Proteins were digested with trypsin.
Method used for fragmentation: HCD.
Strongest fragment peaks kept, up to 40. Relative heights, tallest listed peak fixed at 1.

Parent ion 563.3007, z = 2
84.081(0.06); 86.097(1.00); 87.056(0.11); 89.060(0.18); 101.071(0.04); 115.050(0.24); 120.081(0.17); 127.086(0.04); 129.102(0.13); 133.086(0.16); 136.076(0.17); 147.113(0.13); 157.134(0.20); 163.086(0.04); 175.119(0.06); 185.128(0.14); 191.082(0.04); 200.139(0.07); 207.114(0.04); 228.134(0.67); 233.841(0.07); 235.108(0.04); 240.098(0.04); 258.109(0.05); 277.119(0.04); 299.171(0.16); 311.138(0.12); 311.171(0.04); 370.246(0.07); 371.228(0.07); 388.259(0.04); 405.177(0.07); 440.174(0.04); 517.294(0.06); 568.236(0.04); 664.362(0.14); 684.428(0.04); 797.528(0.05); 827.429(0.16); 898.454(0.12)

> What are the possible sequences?
(+43.01)-ALAYFEQLK (prob. 0.99)

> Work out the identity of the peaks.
[(86.097, "imm. L/I"), (228.134, "b2"), (115.050, "b1"), (157.134, "internal LA-CO"), (120.081, "imm. F"), (136.076, "imm. Y"), (827.429, "y6"), (299.171, "b3"), (664.362, "y5"), (185.128, "internal LA"), (147.113, "y1"), (129.102, "y1-H2O"), (898.454, "y7"), (311.138, "internal YF"), (87.056, "a1"), (370.246, "y3-H2O"), (371.228, "y3-NH3"), (200.139, "a2"), (405.177, "internal FEQ"), (84.081, "imm. K-NH3"), (517.294, "y4"), (258.109, "internal EQ"), (207.114, "internal AY-CO"), (235.108, "internal AY"), (101.071, "imm. Q"), (277.119, "internal FE"), (240.098, "internal EQ-H2O"), (388.259, "y3"), (568.236, "internal YFEQ")]

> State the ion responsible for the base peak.
You are looking at imm. L/I at m/z 86.097, which corresponds to the immonium ion of leucine or isoleucine.